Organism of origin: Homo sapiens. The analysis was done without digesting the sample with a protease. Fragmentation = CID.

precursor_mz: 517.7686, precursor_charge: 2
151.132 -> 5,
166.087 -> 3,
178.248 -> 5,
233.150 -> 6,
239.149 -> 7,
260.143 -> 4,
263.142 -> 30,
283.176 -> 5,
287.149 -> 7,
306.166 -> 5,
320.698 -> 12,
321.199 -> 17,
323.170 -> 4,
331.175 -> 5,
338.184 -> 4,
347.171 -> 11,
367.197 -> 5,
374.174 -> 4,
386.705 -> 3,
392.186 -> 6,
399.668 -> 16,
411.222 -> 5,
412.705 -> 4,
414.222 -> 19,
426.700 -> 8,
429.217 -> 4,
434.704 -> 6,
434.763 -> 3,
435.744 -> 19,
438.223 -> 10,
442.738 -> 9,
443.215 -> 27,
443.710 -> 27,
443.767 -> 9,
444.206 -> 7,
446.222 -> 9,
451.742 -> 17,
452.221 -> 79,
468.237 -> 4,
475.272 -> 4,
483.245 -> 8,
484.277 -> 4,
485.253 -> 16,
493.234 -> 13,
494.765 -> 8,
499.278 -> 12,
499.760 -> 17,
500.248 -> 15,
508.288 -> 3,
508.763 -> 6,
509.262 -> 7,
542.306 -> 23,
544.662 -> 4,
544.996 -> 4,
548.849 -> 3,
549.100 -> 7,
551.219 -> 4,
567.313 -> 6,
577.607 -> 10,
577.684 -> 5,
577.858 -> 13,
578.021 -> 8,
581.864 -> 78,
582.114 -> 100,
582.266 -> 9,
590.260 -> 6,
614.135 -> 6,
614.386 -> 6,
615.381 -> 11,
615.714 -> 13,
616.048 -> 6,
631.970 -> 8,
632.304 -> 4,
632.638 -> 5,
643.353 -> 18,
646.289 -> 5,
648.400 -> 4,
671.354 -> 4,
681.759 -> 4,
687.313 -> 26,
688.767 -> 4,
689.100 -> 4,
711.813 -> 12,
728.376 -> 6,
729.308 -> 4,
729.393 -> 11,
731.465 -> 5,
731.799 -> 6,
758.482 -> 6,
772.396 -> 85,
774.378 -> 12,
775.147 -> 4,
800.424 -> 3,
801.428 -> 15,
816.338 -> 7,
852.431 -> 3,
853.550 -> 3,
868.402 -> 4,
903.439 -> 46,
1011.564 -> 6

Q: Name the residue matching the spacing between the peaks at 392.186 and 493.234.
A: For a gap of 101.048, the match is threonine (T), with residue mass 101.048.

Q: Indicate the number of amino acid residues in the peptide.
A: 9 residues.

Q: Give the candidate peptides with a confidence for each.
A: {"ARSNLTEML": "secure, 99%"}

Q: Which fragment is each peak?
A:
| m/z | ion |
|---|---|
| 263.142 | y2 |
| 392.186 | y3 |
| 493.234 | y4 |
| 429.217 | b4 |
| 542.306 | b5 |
| 643.353 | b6 |
| 772.396 | b7 |
| 386.705 | b7^2 |
| 903.439 | b8 |
| 452.221 | b8^2 |
| 374.174 | y3-18 |
| 443.215 | b8-18^2 |
| 443.710 | b8-17^2 |
| 508.763 | precursor-18^2 |
| 509.262 | precursor-17^2 |

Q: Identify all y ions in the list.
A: y2, y3 and y4.